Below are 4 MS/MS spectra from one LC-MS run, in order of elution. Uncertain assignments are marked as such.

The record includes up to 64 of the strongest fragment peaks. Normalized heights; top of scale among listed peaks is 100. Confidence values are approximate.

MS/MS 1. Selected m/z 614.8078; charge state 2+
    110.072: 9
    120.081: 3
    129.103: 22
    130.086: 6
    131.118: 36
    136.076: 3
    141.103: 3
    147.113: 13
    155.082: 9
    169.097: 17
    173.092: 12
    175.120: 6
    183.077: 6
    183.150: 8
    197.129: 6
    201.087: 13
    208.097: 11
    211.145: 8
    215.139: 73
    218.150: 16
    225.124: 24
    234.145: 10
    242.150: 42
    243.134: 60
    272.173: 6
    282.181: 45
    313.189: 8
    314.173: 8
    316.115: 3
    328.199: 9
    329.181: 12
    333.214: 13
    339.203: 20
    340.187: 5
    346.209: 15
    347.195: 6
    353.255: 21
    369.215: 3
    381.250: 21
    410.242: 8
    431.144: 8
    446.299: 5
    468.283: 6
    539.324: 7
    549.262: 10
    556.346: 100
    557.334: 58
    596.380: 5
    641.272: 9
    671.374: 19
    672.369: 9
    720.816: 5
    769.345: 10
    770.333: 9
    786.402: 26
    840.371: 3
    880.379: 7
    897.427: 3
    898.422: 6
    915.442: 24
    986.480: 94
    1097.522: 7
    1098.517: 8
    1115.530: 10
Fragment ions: y1 +K (147.113); y2 +A (218.150); y3 +Q (346.209); y5 +PL (556.346); y6 +D (671.374); y7 +D (786.402); y8 +E (915.442); y9 +A (986.480); y10 +Q(deam) (1115.530); b2 +LQ(deam) (243.134); b3 +A (314.173); y1-H2O (129.103); y1-NH3 (130.086); y3-H2O (328.199); y3-NH3 (329.181); y5-NH3 (539.324); y8-H2O (897.427); y8-NH3 (898.422); y10-H2O (1097.522); y10-H2O++ (549.262); b2-H2O (225.124); a2 (215.139); int. Q(deam)A-CO (173.092); int. PL-CO (183.150); int. Q(deam)A (201.087); int. PL (211.145); int. LQ (242.150); int. LQA (313.189); int. AED (316.115); int. PLQ (339.203); int. PLQA (410.242); int. AEDD (431.144); y10-H2O isotope (1098.517)
Top candidate: LQ(deam)AEDDPLQAK
Probability correct: 95%
Competing matches: nothing close
Precursor error: +2.2 ppm
Matched intensity: 66%
Cleavages seen: 9 of 10
From protein: Defensin-6 (DEFA6, Q01524)
Residues: 22-32

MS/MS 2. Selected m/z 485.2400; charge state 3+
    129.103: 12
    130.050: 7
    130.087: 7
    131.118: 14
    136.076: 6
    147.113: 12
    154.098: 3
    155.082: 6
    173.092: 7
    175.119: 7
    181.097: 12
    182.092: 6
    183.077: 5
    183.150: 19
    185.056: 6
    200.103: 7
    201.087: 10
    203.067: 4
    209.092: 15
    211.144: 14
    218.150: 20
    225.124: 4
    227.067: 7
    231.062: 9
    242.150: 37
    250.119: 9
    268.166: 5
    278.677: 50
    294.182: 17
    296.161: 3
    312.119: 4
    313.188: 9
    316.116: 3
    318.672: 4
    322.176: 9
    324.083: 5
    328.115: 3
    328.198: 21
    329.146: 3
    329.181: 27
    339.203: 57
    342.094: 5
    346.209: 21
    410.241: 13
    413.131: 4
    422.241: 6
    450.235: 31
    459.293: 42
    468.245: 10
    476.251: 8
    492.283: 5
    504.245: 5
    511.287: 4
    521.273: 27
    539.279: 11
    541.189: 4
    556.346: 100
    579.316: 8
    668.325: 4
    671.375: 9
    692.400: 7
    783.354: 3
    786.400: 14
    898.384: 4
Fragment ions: y1 +K (147.113); y2 +A (218.150); y3 +Q (346.209); y4 +L (459.293); y5 +P (556.346); y5++ (278.677); y6 +D (671.375); y7 +D (786.400); b4 (468.245); b5 +A (539.279); b6 +E (668.325); b7 +D (783.354); b8 +D (898.384); y1-H2O (129.103); y1-NH3 (130.087); y3-H2O (328.198); y3-NH3 (329.181); b2-H2O (209.092); b3-H2O (322.176); b4-H2O (450.235); b5-H2O (521.273); a5 (511.287); int. AE-CO (173.092); int. AE-H2O (183.077); int. PL-CO (183.150); int. QA (200.103); int. AE (201.087); int. DD-CO (203.067); int. PL (211.144); int. DD (231.062); int. LQ (242.150); int. LQA (313.188); int. AED (316.116); int. DDP (328.115); int. QAE (329.146); int. PLQ (339.203); int. PLQA (410.241)
Top candidate: EPLQAEDDPLQAK
Probability correct: 90%
Competing matches: nothing close
Precursor error: -7.9 ppm
Matched intensity: 78%
Cleavages seen: 9 of 12
From protein: Defensin-6 (DEFA6, Q01524)
Residues: 20-32

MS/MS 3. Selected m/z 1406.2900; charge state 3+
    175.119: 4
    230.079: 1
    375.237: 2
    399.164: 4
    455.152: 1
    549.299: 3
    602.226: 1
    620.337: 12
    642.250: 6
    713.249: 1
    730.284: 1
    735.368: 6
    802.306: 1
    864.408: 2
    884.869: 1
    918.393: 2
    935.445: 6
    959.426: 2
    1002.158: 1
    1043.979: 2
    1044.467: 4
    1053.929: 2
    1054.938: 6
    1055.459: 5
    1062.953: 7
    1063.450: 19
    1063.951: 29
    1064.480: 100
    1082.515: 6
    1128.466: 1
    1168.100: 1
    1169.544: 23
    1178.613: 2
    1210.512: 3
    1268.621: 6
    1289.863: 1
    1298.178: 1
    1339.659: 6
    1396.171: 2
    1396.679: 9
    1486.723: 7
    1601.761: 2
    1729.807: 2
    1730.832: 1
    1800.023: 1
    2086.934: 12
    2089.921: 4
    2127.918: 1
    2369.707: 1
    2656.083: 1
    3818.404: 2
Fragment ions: y1 +R (175.119); y3 +SL (375.237); y5 +SS (549.299); y6 +A (620.337); y7 +D (735.368); y8 +E (864.408); y9 +A (935.445); y10 +F (1082.515); y11 +S (1169.544); y12 +V (1268.621); y13 +A (1339.659); y14 +F (1486.723); y15 +D (1601.761); y16 +Q (1729.807); y20 (2086.934); y20++ (1043.979); int. ND (230.079)
Top candidate: AEDDPLQAKAYEADAQEQRGANDQDFAVSFAEDASSSLR via the M+1 peak
Probability correct: 35%
Competing matches: AEDDPLQ(deam)AKAYEADAQEQRGANDQDFAVSFAEDASSSLR (confidence 15%); AEDDPLQAKAYEADAQ(deam)EQRGANDQDFAVSFAEDASSSLR (confidence 15%); AEDDPLQAKAYEADAQEQ(deam)RGANDQDFAVSFAEDASSSLR (confidence 15%)

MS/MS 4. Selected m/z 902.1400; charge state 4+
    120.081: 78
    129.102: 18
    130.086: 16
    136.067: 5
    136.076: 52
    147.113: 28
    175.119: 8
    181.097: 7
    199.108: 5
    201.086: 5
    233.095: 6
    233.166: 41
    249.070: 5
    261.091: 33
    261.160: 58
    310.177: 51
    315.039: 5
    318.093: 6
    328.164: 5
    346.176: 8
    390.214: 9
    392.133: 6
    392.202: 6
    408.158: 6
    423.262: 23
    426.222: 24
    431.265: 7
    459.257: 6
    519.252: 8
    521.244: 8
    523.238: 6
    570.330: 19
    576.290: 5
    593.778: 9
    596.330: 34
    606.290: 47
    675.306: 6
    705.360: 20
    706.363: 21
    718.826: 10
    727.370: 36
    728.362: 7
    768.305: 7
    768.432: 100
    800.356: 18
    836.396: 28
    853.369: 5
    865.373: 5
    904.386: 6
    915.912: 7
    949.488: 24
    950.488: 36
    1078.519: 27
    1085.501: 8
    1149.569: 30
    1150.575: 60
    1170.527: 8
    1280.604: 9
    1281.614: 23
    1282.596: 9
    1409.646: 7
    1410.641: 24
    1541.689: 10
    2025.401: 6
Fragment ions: y1 +K (147.113); y3 +GW (390.214); y4 +E (519.252); y5 +S (606.290); y6 +V (705.360); y7 +M (836.396); y8 +L (949.488); y9 +E (1078.519); y10 +A (1149.569); y11 +M (1280.604); y12 +E (1409.646); y1-H2O (129.102); y1-NH3 (130.086); int. MEM (392.133); int. LFM (392.202); int. FME (408.158); int. LFME (521.244); imm. F (120.081)
Top candidate: NLDC(cam)QEEPDSC(cam)ISEKLFMEMAELMVSEGWK
Probability correct: 90%
Competing matches: nothing close
Precursor error: -6.4 ppm
Matched intensity: 31%
Cleavages seen: 11 of 29
From protein: Alpha-galactosidase A (GLA, P06280)
Residues: 53-82

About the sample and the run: Sample from Homo sapiens. Peptides were fragmented with HCD.